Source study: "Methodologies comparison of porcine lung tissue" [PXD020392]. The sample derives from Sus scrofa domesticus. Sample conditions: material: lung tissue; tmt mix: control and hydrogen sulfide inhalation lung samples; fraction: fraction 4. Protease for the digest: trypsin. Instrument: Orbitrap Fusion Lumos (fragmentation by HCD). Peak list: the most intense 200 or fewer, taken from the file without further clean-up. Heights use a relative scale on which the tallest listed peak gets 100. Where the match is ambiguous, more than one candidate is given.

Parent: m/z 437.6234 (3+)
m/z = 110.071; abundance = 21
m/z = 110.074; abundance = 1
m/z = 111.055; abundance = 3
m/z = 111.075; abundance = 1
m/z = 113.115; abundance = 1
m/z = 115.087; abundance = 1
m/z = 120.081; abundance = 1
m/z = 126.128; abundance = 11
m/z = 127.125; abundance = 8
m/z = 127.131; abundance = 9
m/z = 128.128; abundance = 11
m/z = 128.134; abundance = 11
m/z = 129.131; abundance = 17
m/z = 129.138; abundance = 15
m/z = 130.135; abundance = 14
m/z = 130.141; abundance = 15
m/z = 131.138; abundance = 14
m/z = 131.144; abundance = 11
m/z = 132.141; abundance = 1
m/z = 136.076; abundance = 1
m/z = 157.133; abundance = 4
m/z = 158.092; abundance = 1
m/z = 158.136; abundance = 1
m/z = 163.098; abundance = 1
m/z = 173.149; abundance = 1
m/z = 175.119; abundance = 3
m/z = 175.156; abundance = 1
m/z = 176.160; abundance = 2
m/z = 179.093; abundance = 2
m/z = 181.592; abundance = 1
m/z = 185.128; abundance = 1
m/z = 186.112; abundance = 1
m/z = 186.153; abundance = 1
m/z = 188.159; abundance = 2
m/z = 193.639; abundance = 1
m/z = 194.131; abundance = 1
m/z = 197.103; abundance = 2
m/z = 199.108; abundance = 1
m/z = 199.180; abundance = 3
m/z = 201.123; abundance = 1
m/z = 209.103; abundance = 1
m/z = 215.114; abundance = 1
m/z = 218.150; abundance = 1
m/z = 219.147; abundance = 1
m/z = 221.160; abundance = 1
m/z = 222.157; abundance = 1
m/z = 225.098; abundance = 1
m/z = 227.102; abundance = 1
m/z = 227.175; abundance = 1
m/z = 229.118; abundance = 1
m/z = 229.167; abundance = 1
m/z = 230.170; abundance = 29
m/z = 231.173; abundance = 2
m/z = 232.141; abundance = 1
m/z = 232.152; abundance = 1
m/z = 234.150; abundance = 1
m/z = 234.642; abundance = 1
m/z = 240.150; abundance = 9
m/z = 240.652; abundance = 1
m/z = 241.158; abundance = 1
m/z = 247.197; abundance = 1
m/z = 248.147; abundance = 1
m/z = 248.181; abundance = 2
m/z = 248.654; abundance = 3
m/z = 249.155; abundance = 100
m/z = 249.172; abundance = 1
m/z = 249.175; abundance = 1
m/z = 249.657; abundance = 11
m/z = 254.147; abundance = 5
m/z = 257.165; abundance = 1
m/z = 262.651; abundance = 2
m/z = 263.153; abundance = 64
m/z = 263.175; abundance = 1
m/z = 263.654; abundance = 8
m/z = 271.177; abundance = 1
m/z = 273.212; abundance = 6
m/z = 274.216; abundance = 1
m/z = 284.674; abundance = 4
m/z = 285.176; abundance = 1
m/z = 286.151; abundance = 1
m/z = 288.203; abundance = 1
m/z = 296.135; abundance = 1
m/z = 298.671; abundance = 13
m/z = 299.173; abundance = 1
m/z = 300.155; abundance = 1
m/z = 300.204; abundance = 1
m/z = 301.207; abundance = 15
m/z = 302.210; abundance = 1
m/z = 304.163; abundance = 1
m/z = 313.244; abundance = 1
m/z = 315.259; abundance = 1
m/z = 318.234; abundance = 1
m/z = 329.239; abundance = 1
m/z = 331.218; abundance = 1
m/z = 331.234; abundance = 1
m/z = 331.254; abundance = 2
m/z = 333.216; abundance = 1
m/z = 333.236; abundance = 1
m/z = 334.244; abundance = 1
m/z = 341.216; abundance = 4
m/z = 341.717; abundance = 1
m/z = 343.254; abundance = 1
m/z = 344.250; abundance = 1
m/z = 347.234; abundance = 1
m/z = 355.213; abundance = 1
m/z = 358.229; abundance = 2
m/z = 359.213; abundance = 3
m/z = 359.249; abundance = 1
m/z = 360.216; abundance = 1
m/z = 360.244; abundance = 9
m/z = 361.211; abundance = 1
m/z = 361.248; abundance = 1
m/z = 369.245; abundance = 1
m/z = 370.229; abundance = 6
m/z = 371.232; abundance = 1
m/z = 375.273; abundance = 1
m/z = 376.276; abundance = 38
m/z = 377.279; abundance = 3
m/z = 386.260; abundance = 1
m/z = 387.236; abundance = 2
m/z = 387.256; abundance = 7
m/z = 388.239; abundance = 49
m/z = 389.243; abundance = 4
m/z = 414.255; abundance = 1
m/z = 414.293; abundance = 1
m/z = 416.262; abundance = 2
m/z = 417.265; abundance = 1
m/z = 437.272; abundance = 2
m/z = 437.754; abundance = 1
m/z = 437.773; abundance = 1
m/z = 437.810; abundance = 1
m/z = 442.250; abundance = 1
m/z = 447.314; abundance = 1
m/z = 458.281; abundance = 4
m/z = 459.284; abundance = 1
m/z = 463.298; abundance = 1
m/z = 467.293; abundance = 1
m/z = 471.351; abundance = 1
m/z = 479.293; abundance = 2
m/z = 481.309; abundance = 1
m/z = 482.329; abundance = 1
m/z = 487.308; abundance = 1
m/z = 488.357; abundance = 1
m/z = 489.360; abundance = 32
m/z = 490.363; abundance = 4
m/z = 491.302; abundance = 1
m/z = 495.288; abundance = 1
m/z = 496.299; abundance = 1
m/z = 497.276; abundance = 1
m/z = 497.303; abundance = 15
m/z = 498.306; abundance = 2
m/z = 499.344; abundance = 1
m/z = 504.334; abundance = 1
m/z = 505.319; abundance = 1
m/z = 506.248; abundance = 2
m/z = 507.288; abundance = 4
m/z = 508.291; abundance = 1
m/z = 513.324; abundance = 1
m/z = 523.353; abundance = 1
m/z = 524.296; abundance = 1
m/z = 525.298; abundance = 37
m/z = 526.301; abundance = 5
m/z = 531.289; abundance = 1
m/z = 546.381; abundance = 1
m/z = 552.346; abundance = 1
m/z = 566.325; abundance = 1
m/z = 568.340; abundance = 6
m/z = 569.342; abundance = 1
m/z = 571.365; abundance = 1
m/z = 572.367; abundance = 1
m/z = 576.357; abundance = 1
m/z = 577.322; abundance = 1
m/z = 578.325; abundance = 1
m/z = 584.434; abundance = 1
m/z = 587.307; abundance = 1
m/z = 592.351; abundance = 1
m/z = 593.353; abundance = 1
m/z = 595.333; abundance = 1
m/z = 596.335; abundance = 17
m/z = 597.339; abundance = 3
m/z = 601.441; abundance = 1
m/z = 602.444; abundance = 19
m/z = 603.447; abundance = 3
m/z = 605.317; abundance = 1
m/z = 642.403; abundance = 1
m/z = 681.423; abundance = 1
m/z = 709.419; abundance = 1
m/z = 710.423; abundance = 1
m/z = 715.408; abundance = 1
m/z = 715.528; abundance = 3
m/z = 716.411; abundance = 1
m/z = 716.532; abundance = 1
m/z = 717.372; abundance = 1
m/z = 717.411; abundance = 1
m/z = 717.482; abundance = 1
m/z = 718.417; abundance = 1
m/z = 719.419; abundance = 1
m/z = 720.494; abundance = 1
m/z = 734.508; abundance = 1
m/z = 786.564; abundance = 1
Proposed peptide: (+229.16)-ASHAILLK(+229.16) (firm)
Modifications: a TMT 6/10/11-plex tag on the N-terminus and a TMT 6/10/11-plex tag on K8; Elemental formula: C55[13C]8H109N13[15N]2O14; Monoisotopic mass: 1309.8488 Da; Share of listed intensity explained: 70%; Bonds covered: 7 of 7; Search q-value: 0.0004; Precursor neutral mass: 1309.848 Da; Order not fixed by the main ion series: none
Identified fragments: 263.15 -> b3^2 | 388.24 -> b2 | 376.28 -> y1 | 525.30 -> b3 | 489.36 -> y2 | 230.17 -> intact tag | 110.07 -> immonium H | 602.44 -> y3 | 596.34 -> b4 | 129.13 -> tag reporter | 497.30 -> a3 | 301.21 -> b1 | 130.14 -> tag reporter | 129.14 -> tag reporter | 131.14 -> tag reporter | 130.14 -> tag reporter | 298.67 -> b4^2 | 131.14 -> tag reporter | 128.13 -> tag reporter | 126.13 -> tag reporter | 128.13 -> tag reporter | 127.13 -> tag reporter | 360.24 -> a2 | 127.13 -> tag reporter | 263.65 -> b3^2 iso1 | 370.23 -> b2-H2O | 273.21 -> a1 | 568.34 -> a4 | 254.15 -> b3-H2O^2 | 526.30 -> b3 iso1 | 507.29 -> b3-H2O | 490.36 -> y2 iso1 | 157.13 -> int. AI-CO | 389.24 -> b2 iso1 | 715.53 -> y4 | 377.28 -> y1 iso1 | 199.18 -> int. IL-CO | 603.45 -> y3 iso1 | 597.34 -> b4 iso1 | 231.17 -> intact tag iso1 | 197.10 -> int. SH-CO | 498.31 -> a3 iso1 | 709.42 -> b5 | 299.17 -> b4^2 iso1 | 359.25 -> y1-NH3 | 185.13 -> int. AI | 302.21 -> b1 iso1 | 569.34 -> a4 iso1 | 786.56 -> y5 | 578.33 -> b4-H2O | 227.18 -> int. IL | 361.25 -> a2 iso1 | 716.53 -> y4 iso1 | 209.10 -> int. HA | 111.08 -> immonium H iso1 | 681.42 -> a5 | 584.43 -> y3-H2O | 355.21 -> b5^2 | 225.10 -> int. SH | 296.14 -> int. SHA | 508.29 -> b3-H2O iso1 | 471.35 -> y2-H2O | 158.14 -> int. AI-CO iso1 | 371.23 -> b2-H2O iso1 | 710.42 -> b5 iso1 | 274.22 -> a1 iso1 | 132.14 -> tag reporter iso1